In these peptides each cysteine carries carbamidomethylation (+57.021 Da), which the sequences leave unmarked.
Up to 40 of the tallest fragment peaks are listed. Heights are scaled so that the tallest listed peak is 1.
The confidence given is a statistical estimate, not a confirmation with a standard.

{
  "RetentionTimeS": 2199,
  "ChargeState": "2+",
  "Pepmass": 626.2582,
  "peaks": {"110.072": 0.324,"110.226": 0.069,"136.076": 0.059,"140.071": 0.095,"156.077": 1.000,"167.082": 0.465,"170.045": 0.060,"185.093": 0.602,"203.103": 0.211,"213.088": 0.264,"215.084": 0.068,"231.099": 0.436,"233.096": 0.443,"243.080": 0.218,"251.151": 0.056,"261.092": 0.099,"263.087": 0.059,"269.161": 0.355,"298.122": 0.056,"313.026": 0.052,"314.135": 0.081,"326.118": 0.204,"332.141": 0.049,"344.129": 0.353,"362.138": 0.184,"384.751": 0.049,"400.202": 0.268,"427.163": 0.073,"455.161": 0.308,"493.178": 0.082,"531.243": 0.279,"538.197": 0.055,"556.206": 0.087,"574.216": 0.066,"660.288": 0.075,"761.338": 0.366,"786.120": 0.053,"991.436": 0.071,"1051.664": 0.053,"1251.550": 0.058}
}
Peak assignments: [(110.072, "immonium H"), (156.077, "y1"), (203.103, "internal TE-CO"), (213.088, "internal TE-H2O"), (231.099, "internal TE"), (233.096, "a2"), (243.080, "b2-H2O"), (251.151, "y2-H2O"), (261.092, "b2"), (263.087, "internal MM"), (269.161, "y2"), (344.129, "b3-H2O"), (362.138, "b3"), (400.202, "y3"), (493.178, "internal TQ[+0.9840]MM"), (531.243, "y4"), (574.216, "b5-H2O"), (660.288, "y5"), (761.338, "y6"), (991.436, "y8")]
Peptide: EMTETQ[+0.9840]MMIH
Conf.: very strong
Other possibilities: none found
Elemental formula: C50H82N12O19S3
Calculated monoisotopic mass: 1250.4981 Da
Share of listed intensity explained: 67%
From protein: G-protein coupled receptor 183 (GPR183, P32249)
Neutral mass: 1250.502 Da

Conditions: The sample comes from Homo sapiens. Acquired with HCD fragmentation.